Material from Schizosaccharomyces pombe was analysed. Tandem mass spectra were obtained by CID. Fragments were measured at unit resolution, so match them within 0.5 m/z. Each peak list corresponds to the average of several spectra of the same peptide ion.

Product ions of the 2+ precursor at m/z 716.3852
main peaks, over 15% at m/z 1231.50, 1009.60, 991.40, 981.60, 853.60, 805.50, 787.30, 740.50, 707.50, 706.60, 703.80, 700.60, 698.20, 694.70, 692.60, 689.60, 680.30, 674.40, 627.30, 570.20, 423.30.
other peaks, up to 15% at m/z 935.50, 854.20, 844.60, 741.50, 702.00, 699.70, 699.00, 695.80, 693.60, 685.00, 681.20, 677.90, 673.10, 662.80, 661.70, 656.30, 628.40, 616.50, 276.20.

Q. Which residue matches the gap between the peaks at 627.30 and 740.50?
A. gap=113.20; residue=leucine or isoleucine (L/I); residue mass=113.08

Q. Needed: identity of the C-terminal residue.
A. Arginine, R.

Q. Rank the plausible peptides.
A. SISYQIIGFFTR, very high, 99%

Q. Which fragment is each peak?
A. 276.20 = y2, 423.30 = y3, 616.50 = y10(2+), 627.30 = y5, 628.40 = y5+i, 673.10 = y11(2+), 674.40 = b6-H2O, 707.50 = parent-H2O(2+), 740.50 = y6, 741.50 = y6+i, 805.50 = b7, 844.60 = b8-H2O, 853.60 = y7, 981.60 = y8, 1009.60 = b9

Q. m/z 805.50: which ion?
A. For m/z 805.50, the assignment is b7: the first 7 residues (SISYQII), charge 1+.

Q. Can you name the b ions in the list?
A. b7 and b9.